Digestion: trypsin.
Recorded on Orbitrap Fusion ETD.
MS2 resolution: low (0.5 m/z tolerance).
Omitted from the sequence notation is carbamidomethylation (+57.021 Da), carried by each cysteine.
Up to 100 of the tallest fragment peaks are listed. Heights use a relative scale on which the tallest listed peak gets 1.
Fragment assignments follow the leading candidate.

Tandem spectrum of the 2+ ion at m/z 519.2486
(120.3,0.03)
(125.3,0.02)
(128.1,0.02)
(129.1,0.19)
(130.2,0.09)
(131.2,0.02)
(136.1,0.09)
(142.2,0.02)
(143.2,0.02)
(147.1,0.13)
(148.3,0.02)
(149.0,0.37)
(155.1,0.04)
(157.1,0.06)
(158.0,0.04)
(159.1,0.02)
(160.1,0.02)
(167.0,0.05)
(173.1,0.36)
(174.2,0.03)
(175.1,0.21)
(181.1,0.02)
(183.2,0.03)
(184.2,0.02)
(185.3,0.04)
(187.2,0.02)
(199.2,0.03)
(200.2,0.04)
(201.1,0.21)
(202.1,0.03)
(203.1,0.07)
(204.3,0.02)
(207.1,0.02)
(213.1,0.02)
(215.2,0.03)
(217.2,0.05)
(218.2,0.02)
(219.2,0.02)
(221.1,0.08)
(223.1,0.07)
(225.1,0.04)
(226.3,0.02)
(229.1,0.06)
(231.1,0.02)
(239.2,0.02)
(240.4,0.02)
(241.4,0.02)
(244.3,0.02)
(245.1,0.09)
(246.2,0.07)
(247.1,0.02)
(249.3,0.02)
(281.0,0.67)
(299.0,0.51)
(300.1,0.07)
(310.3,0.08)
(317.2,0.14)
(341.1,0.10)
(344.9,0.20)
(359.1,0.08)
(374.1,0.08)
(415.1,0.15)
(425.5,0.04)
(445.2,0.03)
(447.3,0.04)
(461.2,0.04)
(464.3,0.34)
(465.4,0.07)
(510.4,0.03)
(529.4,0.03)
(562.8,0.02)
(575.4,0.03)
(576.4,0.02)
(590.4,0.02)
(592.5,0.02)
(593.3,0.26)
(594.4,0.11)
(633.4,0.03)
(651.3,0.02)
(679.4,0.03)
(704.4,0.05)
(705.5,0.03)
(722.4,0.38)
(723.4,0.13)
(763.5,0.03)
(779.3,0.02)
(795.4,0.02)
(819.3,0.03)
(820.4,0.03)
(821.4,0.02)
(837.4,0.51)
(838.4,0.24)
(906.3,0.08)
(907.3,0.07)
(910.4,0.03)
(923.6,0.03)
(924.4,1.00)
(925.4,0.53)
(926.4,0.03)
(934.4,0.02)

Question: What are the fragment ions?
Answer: 175.1 y1, 246.2 y2, 317.2 y3, 464.3 y4, 593.3 y5, 722.4 y6, 837.4 y7, 924.4 y8, 201.1 b2, 445.2 b4, 229.1 y2-NH3, 447.3 y4-NH3, 575.4 y5-H2O, 704.4 y6-H2O, 819.3 y7-H2O, 820.4 y7-NH3, 906.3 y8-H2O, 183.2 b2-H2O, 173.1 a2, 465.4 y4+i, 594.4 y5+i, 705.5 y6-H2O+i, 723.4 y6+i, 821.4 y7-NH3+i, 838.4 y7+i, 925.4 y8+i

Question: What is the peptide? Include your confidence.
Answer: ISDEEFAAR
Estimated confidence: 0.99
Other possibilities: none close